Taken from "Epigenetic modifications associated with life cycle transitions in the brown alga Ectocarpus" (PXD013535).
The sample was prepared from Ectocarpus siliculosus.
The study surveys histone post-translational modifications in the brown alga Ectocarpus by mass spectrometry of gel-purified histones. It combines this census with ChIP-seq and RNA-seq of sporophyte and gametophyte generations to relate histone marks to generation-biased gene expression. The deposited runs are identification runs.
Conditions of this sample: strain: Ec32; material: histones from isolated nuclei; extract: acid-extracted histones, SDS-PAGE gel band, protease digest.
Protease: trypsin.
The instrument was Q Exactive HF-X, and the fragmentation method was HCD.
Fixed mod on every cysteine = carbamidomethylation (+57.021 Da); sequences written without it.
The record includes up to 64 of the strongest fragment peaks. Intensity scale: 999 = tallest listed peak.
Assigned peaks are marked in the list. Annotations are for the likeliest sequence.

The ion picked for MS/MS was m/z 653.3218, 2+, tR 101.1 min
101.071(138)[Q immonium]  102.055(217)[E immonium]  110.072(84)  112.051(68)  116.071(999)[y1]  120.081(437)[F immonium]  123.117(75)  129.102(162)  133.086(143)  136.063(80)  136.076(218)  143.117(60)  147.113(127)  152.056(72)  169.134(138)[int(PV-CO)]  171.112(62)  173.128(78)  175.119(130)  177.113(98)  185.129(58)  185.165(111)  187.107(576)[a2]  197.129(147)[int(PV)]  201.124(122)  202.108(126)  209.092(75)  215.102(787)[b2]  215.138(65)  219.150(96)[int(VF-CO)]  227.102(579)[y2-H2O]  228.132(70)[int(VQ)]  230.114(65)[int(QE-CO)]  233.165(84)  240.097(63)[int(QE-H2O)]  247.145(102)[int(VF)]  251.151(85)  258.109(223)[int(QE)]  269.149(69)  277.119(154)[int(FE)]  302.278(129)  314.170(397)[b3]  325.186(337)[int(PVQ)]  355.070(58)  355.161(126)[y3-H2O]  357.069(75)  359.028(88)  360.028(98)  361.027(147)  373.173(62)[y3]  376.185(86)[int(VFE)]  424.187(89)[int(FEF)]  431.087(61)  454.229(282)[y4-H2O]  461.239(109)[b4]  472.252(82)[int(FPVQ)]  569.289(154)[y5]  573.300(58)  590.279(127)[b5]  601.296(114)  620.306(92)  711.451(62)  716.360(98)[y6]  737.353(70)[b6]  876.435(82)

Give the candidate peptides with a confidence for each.
DVVFEFPVQEP [confident, 99%]

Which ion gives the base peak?
The ion at m/z 116.071 is y1, corresponding to the last residue (P), charge 1+.

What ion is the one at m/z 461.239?
m/z 461.239 is assigned as b4, that is, the first 4 residues (DVVF), charge 1+.

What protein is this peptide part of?
40S ribosomal protein S7 (Esi_0055_0017, D7G463), residues 702 to 712.